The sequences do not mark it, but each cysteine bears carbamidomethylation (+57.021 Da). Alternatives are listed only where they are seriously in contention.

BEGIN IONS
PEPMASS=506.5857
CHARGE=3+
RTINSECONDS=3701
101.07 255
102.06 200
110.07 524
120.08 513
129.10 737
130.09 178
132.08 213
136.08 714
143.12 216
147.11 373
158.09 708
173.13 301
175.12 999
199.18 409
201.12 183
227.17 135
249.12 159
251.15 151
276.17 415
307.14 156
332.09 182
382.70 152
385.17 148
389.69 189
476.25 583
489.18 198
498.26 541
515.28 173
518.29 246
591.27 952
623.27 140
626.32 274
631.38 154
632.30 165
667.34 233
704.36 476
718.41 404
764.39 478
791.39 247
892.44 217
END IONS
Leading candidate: [Formyl]-AVESLQASLDAETR (prob. 25%) or AVES[Formyl]LQASLDAETR (prob. 10%)
The fragments leave the site open.
What each peak is for the first candidate: {"175.12": "y1", "591.27": "y5", "158.09": "y1-NH3", "476.25": "y4", "704.36": "y6", "276.17": "y2", "101.07": "immonium Q", "791.39": "y7", "102.06": "immonium E"}

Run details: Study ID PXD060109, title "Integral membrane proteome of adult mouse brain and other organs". The sample was sourced from Mus musculus. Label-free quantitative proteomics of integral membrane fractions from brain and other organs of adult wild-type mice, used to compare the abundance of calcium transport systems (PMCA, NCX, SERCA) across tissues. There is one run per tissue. The sample was digested using trypsin.